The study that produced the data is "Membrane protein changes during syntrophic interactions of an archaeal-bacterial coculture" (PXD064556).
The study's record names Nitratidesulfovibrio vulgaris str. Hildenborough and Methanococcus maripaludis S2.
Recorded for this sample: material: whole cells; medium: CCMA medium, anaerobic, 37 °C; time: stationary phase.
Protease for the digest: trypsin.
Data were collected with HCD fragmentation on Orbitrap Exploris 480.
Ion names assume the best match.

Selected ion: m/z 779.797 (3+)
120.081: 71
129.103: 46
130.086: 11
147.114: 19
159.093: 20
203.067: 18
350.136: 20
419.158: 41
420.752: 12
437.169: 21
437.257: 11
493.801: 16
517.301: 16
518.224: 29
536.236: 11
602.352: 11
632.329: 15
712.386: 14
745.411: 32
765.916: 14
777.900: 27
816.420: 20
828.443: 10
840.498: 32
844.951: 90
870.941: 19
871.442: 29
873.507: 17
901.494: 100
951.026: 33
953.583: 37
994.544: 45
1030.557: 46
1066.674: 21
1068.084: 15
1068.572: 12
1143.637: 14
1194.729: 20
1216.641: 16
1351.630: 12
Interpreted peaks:
y1: 147.114
y5: 602.352
y10: 1030.557
y11: 1143.637
b7: 840.498
b7 2+: 420.752
b8: 953.583
b9: 1066.674
b10: 1194.729
y1-H2O: 129.103
y1-NH3: 130.086
y8-NH3: 828.443
Matches:
- TRLLINELLQLGQGSVVELNK: 90%
Formula: C103H181N29O32
Bond coverage: 7 of 20
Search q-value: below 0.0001
Source protein: Flagellar motor switch protein FliN (fliN, Q72G17)
Position in protein: 105-125
Organism: Nitratidesulfovibrio vulgaris
Observed mass: 2336.369 Da
Order not fixed by the main ion series: T1-E7, G12-V16, V17-N20
Apparently also in the isolation window: SDFSVIGTWKDDIKIDAEAVK, 3+, precursor 779.74. Ions: b2 203.067, b3 350.136, b4 437.169, y5 517.301, b5 536.236, y6 632.329, y7 745.411, y8 873.507, y11 1216.641, b12 1351.630